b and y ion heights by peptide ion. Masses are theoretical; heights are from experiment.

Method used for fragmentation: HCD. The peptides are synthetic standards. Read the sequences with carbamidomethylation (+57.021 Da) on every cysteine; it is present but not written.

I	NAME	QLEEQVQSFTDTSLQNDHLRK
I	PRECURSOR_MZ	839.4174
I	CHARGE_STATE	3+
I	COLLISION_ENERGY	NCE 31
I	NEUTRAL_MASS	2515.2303
# m/z intensidad asignación
147.113 7.1 y1
242.150 41.4 b2
277.182 25.2 y4++
303.214 19.2 y2
371.193 20.2 b3
416.298 18.2 y3
455.746 3.0 y7++
500.235 19.2 b4
512.288 7.1 y8++
553.357 72.7 y4
555.804 4.0 y9++
606.328 38.4 y10++
628.294 12.1 b5
663.842 17.2 y11++
668.384 14.1 y5
714.365 35.4 y12++
727.362 4.0 b6
782.427 39.4 y6
787.900 29.3 y13++
831.416 100.0 y14++
895.445 95.0 y15++
910.485 41.4 y7
944.979 81.8 y16++
1009.008 24.2 y17++
1023.569 23.2 y8
1073.530 29.3 y18++
1110.601 36.4 y9
1138.051 55.6 y19++
1194.593 5.1 y20++
1211.649 34.4 y10
1326.676 15.1 y11
1427.724 18.2 y12

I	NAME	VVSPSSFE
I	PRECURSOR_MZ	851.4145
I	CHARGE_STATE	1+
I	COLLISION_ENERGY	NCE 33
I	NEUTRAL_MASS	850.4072
# m/z intensidad asignación
148.060 5.0 y1
199.144 11.0 b2
286.176 11.0 b3
295.129 20.0 y2
382.161 10.0 y3
383.229 2.0 b4
469.193 6.0 y4
470.261 2.0 b5
557.293 2.0 b6
566.246 100.0 y5
653.278 35.0 y6
704.361 2.0 b7

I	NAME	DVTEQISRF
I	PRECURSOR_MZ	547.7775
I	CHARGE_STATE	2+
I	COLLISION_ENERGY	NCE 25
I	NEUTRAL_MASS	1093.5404
# m/z intensidad asignación
166.086 14.0 y1
215.103 40.0 b2
316.150 17.0 b3
322.187 7.0 y2
325.685 6.0 y5++
390.206 2.0 y6++
409.219 34.0 y3
440.730 31.0 y7++
445.193 6.0 b4
465.238 4.0 b8++
522.303 31.0 y4
573.251 7.0 b5
650.362 64.0 y5
686.336 5.0 b6
779.405 39.0 y6
880.452 100.0 y7
929.469 10.0 b8

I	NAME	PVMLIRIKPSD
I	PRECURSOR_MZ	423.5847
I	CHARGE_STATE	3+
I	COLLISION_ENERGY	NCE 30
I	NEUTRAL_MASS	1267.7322
# m/z intensidad asignación
134.045 5.0 y1
197.128 22.0 b2
221.077 7.0 y2
318.130 63.0 y3
328.169 5.0 b3
355.723 3.0 b6++
358.208 1.0 y6++
414.751 4.0 y7++
441.253 2.0 b4
446.225 5.0 y4
471.293 15.0 y8++
476.312 9.0 b8++
536.813 100.0 y9++
559.309 2.0 y5
586.347 67.0 y10++
715.410 4.0 y6
828.494 10.0 y7
941.578 14.0 y8
1072.618 4.0 y9

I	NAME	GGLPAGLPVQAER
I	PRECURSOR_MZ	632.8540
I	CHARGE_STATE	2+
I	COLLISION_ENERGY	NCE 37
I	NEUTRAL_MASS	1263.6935
# m/z intensidad asignación
175.119 8.0 y1
228.134 2.0 b3
304.162 1.0 y2
325.187 5.0 b4
350.193 3.0 y6++
375.199 3.0 y3
396.224 2.0 b5
453.246 3.0 b6
503.257 3.0 y4
519.291 4.0 y10++
602.326 3.0 y5
699.378 100.0 y6
812.462 6.0 y7
869.484 34.0 y8
940.521 25.0 y9
1037.574 25.0 y10

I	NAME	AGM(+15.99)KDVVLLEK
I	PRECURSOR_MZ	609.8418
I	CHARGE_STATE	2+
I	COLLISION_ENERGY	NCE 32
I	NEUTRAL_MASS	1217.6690
# m/z intensidad asignación
129.066 9.0 b2
147.113 90.0 y1
276.101 23.0 b3
276.155 79.0 y2
359.184 2.0 b7++
389.239 60.0 y3
404.196 7.0 b4
415.726 7.0 b8++
472.295 20.0 y8++
502.324 44.0 y4
519.223 18.0 b5
545.812 38.0 y9++
574.323 34.0 y10++
601.392 31.0 y5
618.292 29.0 b6
700.460 34.0 y6
717.360 53.0 b7
815.487 100.0 y7
830.444 62.0 b8
943.582 67.0 y8
1072.571 8.0 b10
1090.618 3.0 y9